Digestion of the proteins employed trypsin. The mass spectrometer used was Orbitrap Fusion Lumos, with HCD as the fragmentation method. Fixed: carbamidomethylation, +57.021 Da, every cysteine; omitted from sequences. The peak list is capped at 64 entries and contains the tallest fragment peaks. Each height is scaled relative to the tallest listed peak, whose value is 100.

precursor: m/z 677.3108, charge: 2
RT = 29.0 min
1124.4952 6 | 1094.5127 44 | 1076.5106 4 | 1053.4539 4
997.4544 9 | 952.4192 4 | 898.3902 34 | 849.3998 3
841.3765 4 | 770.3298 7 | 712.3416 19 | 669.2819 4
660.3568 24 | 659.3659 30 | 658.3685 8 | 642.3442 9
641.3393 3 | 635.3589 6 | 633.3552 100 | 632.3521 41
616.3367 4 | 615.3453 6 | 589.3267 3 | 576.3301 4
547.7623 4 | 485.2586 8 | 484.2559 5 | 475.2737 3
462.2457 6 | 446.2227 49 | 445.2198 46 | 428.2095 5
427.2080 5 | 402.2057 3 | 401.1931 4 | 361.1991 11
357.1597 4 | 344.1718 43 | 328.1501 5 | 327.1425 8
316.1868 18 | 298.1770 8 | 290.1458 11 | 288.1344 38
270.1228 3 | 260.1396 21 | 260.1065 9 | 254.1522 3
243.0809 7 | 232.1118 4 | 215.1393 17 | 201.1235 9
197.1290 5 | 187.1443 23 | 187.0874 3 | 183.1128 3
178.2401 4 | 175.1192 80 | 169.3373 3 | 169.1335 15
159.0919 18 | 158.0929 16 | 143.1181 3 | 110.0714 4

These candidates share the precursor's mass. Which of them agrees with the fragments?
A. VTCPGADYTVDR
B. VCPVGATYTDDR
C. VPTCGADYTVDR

(B)

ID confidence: very high, 99%
Peak identities: y1-NH3 158.0929 | y1 175.1192 | a2 232.1118 | PVG internal 254.1522 | b2 260.1065 | y2 290.1458 | b3 357.1597 | y10²⁺ 547.7623 | y5 669.2819 | y6 770.3298 | y7 841.3765 | y8 898.3902 | y9 997.4544 | y10-H2O 1076.5106 | y10 1094.5127